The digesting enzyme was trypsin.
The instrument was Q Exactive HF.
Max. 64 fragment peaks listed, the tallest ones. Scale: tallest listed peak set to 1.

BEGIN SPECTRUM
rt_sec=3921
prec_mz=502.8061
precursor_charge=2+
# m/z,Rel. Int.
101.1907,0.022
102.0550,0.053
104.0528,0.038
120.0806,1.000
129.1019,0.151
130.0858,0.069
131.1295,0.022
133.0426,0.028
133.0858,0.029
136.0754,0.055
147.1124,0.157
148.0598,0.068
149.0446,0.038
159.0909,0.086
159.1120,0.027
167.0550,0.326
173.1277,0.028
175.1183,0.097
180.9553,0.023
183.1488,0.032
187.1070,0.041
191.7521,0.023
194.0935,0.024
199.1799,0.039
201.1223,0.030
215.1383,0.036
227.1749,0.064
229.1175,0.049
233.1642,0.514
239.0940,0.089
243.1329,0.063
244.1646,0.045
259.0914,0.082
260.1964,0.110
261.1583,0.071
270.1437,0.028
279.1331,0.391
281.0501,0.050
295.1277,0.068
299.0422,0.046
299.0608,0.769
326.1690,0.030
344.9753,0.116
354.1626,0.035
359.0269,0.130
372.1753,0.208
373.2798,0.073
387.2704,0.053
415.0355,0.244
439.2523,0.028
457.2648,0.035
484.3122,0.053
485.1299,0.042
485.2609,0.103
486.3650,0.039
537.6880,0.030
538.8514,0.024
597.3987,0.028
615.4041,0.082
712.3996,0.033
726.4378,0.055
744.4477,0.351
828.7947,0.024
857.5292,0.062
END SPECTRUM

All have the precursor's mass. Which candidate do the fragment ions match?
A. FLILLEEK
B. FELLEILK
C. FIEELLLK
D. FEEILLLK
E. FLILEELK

FIEELLLK, listed as C. Count the b and y ions that match: 4 for A, 5 for B, 8 for C, 5 for D and 5 for E.

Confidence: 98%
Peak annotations: 120.08: F immonium, 233.16: a2, 744.45: y6, 372.18: internal-IEE, 147.11: y1, 129.10: y1-H2O, 260.20: y2, 485.26: internal-IEEL, 615.40: y5, 373.28: y3, 261.16: b2, 130.09: y1-NH3, 857.53: y7, 726.44: y6-H2O, 102.06: E immonium, 486.37: y4, 354.16: internal-IEE-H2O, 597.40: y5-H2O